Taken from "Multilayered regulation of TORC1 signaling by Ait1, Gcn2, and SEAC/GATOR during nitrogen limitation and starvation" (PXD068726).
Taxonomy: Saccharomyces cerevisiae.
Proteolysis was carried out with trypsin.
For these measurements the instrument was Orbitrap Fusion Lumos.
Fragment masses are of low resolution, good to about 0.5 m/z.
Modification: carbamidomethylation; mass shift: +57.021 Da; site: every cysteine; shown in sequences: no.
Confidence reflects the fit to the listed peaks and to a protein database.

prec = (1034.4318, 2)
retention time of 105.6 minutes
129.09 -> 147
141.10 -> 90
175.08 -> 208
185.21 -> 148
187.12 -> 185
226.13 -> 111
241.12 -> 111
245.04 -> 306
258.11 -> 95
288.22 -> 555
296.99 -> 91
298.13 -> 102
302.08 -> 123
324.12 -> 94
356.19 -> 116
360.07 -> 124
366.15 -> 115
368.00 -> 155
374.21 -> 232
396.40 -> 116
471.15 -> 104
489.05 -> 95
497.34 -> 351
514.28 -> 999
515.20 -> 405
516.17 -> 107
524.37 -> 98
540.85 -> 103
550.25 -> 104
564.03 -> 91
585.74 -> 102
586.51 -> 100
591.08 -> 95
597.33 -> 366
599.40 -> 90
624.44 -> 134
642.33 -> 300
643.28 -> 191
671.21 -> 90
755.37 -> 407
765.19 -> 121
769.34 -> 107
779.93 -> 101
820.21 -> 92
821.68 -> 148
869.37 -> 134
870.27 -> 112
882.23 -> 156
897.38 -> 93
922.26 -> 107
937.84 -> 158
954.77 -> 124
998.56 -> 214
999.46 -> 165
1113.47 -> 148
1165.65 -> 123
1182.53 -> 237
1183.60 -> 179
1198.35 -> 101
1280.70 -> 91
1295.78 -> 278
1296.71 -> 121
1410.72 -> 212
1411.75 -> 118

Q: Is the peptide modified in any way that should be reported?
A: Yes, it bears phosphorylation on S8.

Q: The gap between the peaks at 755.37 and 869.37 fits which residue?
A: The gap amounts to 114.00; the matching residue is asparagine (N) at residue mass 114.04.

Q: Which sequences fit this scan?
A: ADDEEDLS[Phospho]DENIQPELR 99%

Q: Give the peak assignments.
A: y1 175.08; b2 187.12; y2 288.22; b3 302.08; y4-NH3 497.34; y4 514.28; y4 iso1 515.20; y5 642.33; y6 755.37; y7 869.37; y8 998.56; y8 iso1 999.46; y9 1113.47; y10-H3PO4 1182.53; y10-H3PO4 iso1 1183.60; y12-H3PO4 1410.72; y12-H3PO4 iso1 1411.75

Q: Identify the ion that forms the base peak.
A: The signal at m/z 514.28 corresponds to y4, namely the last 4 residues (PELR), charge 1+.